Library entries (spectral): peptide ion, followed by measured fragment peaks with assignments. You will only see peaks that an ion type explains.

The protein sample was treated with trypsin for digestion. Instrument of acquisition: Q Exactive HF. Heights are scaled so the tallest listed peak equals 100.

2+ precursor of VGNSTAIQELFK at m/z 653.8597
mass=101.07 h=28 ion=immonium Q | mass=102.06 h=37 ion=immonium E | mass=120.08 h=100 ion=immonium F | mass=129.10 h=91 ion=a_2 | mass=130.09 h=37 ion=y_1-NH3 | mass=147.11 h=69 ion=y_1 | mass=157.10 h=41 ion=b_2 | mass=271.14 h=27 ion=b_3 | mass=294.18 h=38 ion=y_2 | mass=371.19 h=23 ion=int(IQE) |
mass=407.27 h=22 ion=y_3 | mass=442.23 h=13 ion=int(AIQE) | mass=536.31 h=18 ion=y_4 | mass=647.34 h=13 ion=y_5-NH3 | mass=664.37 h=30 ion=y_5 | mass=777.45 h=43 ion=y_6 | mass=848.49 h=44 ion=y_7 | mass=949.54 h=34 ion=y_8 | mass=1036.58 h=22 ion=y_9 | mass=1207.63 h=19 ion=y_11
Match probability: 0.99

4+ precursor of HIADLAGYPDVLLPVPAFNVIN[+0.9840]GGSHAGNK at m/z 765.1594
mass=211.14 h=6 ion=int(LP) | mass=213.09 h=48 ion=int(PD) | mass=223.16 h=7 ion=a_2 | mass=227.17 h=6 ion=int(LL) | mass=251.15 h=6 ion=b_2 | mass=312.16 h=35 ion=int(PDV) | mass=316.17 h=13 ion=int(PAF) | mass=318.18 h=8 ion=y_3 | mass=389.22 h=8 ion=y_4 | mass=421.21 h=7 ion=b_8 2+ |
mass=425.24 h=16 ion=int(PDVL) | mass=430.21 h=16 ion=int(PAFN) | mass=437.22 h=8 ion=b_4 | mass=529.28 h=21 ion=int(PAFNV) | mass=538.32 h=11 ion=int(PDVLL) | mass=550.30 h=10 ion=b_5 | mass=621.34 h=16 ion=b_6 | mass=642.36 h=10 ion=int(PAFNVI) | mass=670.33 h=7 ion=y_7 | mass=678.36 h=46 ion=b_7 |
mass=727.35 h=27 ion=y_8 | mass=733.86 h=12 ion=y_15-NH3 2+ | mass=742.37 h=81 ion=y_15 2+ | mass=813.43 h=16 ion=a_8 | mass=840.43 h=23 ion=y_17 2+ | mass=841.42 h=100 ion=b_8 | mass=896.97 h=9 ion=y_18 2+ | mass=955.46 h=41 ion=y_10 | mass=1053.50 h=36 ion=b_10 | mass=1152.57 h=29 ion=b_11 |
mass=1168.57 h=16 ion=y_12 | mass=1265.66 h=18 ion=b_12 | mass=1483.74 h=27 ion=y_15 | mass=1679.85 h=7 ion=y_17 | mass=1680.87 h=8 ion=y_17 M+1
Match probability: 0.95